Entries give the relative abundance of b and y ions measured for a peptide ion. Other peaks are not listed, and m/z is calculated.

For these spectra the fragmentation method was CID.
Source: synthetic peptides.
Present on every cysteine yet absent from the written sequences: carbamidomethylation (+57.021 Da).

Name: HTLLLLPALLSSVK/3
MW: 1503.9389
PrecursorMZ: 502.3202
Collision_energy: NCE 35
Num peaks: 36
147.113 2 y1
167.110 2 y3(2+)
233.145 3 b4(2+)
246.181 14 y2
267.168 1 y5(2+)
289.687 14 b5(2+)
323.710 9 y6(2+)
333.213 40 y3
346.229 187 b6(2+)
352.198 7 b3
359.229 11 y7(2+)
394.755 46 b7(2+)
407.755 999 y8(2+)
420.245 94 y4
430.274 42 b8(2+)
464.297 79 y9(2+)
465.282 69 b4
486.816 125 b9(2+)
520.839 7 y10(2+)
533.329 72 y5
543.358 168 b10(2+)
577.381 11 y11(2+)
578.366 211 b5
586.874 97 b11(2+)
630.390 39 b12(2+)
646.413 49 y6
679.924 24 b13(2+)
684.447 2 y13(2+)
691.450 383 b6
717.451 22 y7
788.503 2 b7
814.503 233 y8
859.540 22 b8
927.587 7 y9
972.624 8 b9
1040.671 1 y10

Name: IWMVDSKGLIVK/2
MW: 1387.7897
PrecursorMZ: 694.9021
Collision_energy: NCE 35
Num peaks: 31
246.181 73 y2
300.171 543 b2
329.237 4 y6(2+)
359.265 49 y3
372.753 16 y7(2+)
430.266 33 y8(2+)
430.720 33 b7(2+)
431.211 229 b3
459.231 20 b8(2+)
472.349 40 y4
479.800 45 y9(2+)
515.773 20 b9(2+)
529.371 215 y5
530.280 228 b4
545.320 733 y10(2+)
572.315 27 b10(2+)
621.849 37 b11(2+)
638.360 502 y11(2+)
645.307 83 b5
657.466 96 y6
732.339 33 b6
744.498 276 y7
859.525 637 y8
860.433 222 b7
917.455 36 b8
958.593 683 y9
1030.539 103 b9
1089.634 999 y10
1143.623 182 b10
1242.692 161 b11
1275.713 23 y11

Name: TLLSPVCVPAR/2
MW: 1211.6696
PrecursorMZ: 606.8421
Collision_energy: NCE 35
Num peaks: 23
175.119 3 y1
215.139 180 b2
246.156 5 y2
301.658 2 y5(2+)
328.223 155 b3
343.209 157 y3
351.192 4 y6(2+)
399.718 303 y7(2+)
415.255 285 b4
442.277 55 y4
443.234 163 y8(2+)
499.776 421 y9(2+)
512.308 15 b5
602.308 29 y5
611.376 2 b6
701.376 27 y6
771.407 29 b7
798.429 999 y7
870.475 122 b8
885.461 617 y8
967.528 11 b9
998.545 296 y9
1038.565 15 b10

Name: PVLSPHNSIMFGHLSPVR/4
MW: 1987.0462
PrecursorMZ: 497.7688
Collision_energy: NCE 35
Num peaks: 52
175.119 34 y1
186.124 29 y3(2+)
197.128 166 b2
274.187 13 y2
286.182 42 y5(2+)
304.840 15 y8(3+)
310.213 81 b3
316.182 112 b6(2+)
348.520 29 y9(3+)
371.240 93 y3
373.203 117 b7(2+)
383.222 84 y7(2+)
386.215 35 y10(3+)
397.245 73 b4
415.225 9 y11(3+)
416.719 68 b8(2+)
453.240 127 y12(3+)
458.272 322 y4
473.240 333 b13(3+)
473.261 333 b9(2+)
494.297 2 b5
510.934 117 b14(3+)
522.276 128 y9(2+)
531.277 654 y14(3+)
538.781 25 b10(2+)
539.945 99 b15(3+)
560.288 163 y15(3+)
571.356 232 y5
572.296 62 b16(3+)
578.818 114 y10(2+)
597.982 999 y16(3+)
605.319 115 b17(3+)
622.334 188 y11(2+)
631.005 440 y17(3+)
631.356 440 b6
679.356 352 y12(2+)
708.415 70 y6
709.356 88 b13(2+)
745.399 17 b7
747.885 41 y13(2+)
765.437 58 y7
796.412 107 y14(2+)
809.414 56 b15(2+)
832.431 9 b8
839.928 29 y15(2+)
896.470 35 y16(2+)
912.505 5 y8
945.515 7 b9
1043.546 3 y9
1156.630 6 y10
1280.646 4 b12
1357.704 2 y12

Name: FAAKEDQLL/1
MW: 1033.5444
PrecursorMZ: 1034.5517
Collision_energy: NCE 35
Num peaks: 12
290.150 1 b3
373.245 29 y3
418.245 39 b4
488.271 5 y4
547.287 116 b5
617.314 9 y5
662.314 256 b6
745.409 155 y6
790.373 270 b7
816.446 197 y7
887.483 17 y8
903.457 999 b8

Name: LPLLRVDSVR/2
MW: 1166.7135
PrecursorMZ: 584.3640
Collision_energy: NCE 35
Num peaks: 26
175.119 87 y1
211.144 35 b2
274.187 17 y2
288.161 1 y5(2+)
297.210 2 b5(2+)
324.228 40 b3
361.219 747 y3
366.212 7 y6(2+)
404.258 3 b7(2+)
422.754 29 y7(2+)
437.312 10 b4
447.774 3 b8(2+)
476.246 44 y4
479.296 38 y8(2+)
497.308 8 b9(2+)
527.822 136 y9(2+)
575.315 415 y5
593.413 38 b5
692.482 23 b6
731.416 10 y6
807.509 999 b7
844.500 15 y7
894.541 61 b8
957.584 9 y8
993.609 207 b9
1054.637 3 y9

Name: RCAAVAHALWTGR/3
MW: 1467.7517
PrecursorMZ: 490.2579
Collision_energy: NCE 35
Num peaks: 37
159.073 6 b2(2+)
167.098 2 y3(2+)
175.119 28 y1
194.592 1 b3(2+)
230.110 6 b4(2+)
232.140 27 y2
260.137 7 y4(2+)
315.163 22 b6(2+)
316.679 16 y5(2+)
317.139 6 b2
333.188 128 y3
383.693 992 b7(2+)
388.176 23 b3
419.211 999 b8(2+)
420.727 285 y7(2+)
456.246 72 y8(2+)
459.213 67 b4
519.267 653 y4
541.299 10 y10(2+)
558.282 188 b5
568.793 50 b10(2+)
576.817 16 y11(2+)
619.317 46 b11(2+)
629.319 973 b6
632.352 864 y5
647.827 40 b12(2+)
656.833 24 y12(2+)
703.389 837 y6
766.378 30 b7
837.415 11 b8
840.448 61 y7
911.485 19 y8
950.499 6 b9
1010.553 2 y9
1081.590 1 y10
1136.578 1 b10
1152.627 1 y11

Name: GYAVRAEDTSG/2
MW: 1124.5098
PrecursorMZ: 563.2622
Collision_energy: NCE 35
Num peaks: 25
163.071 45 y2
221.092 89 b2
264.119 69 y3
274.153 1 b5(2+)
292.129 112 b3
368.167 1 y7(2+)
374.193 4 b7(2+)
379.146 140 y4
391.198 69 b4
431.706 11 b8(2+)
453.220 79 y9(2+)
482.230 270 b9(2+)
508.189 238 y5
525.746 999 b10(2+)
534.751 8 y10(2+)
547.299 179 b5
579.226 72 y6
618.336 87 b6
735.327 226 y7
747.378 513 b7
834.395 160 y8
862.405 241 b8
905.432 232 y9
963.453 506 b9
1050.485 5 b10